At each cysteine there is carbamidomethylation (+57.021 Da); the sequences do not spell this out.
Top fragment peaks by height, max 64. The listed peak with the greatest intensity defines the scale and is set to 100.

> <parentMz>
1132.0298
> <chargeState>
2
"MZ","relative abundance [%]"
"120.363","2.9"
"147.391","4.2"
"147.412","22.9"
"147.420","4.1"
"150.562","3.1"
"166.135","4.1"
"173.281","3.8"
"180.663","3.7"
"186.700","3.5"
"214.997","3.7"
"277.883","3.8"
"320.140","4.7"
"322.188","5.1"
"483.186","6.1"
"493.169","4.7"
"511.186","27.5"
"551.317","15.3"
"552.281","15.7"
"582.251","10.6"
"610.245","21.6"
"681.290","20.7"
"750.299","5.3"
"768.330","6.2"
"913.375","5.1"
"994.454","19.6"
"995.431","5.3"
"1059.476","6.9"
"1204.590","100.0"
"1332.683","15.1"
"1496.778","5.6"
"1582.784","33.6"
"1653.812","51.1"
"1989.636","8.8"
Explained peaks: y2 at 322.188; y4 at 552.281; y8 at 994.454; y10 at 1204.590; y11 at 1332.683; y13 at 1582.784; y14 at 1653.812; b4 at 511.186; b5 at 610.245; b6 at 681.290; b7 at 768.330; b9 at 1059.476; b4-H2O at 493.169; b7-H2O at 750.299; b8-H2O at 913.375; a4 at 483.186; a5 at 582.251
Likeliest peptide: EDEHVASYKPIPETDTEFR 0.99
PTMs: none
Molecular formula: C99H147N25O36
Monoisotopic mass: 2262.0441 Da
Matched intensity: 78%
Backbone bonds with an ion: 9 of 18
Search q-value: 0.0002
Source protein: alpha-glucosidase (LOC113492491, A0A7E5VBV1)
Observed mass: 2262.045 Da
Residues the ladder does not order: E1-H4, P10-I11, P12-D15, T16-E17, F18-R19

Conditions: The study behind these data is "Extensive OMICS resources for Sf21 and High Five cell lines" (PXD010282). Species listed for the study: Spodoptera frugiperda and Trichoplusia ni. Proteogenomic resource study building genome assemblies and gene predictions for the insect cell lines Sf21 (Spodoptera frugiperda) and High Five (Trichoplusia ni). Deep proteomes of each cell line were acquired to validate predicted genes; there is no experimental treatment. The protease here was trypsin. Processing: isotope clusters collapsed and converted to charge 1; other peaks left as measured.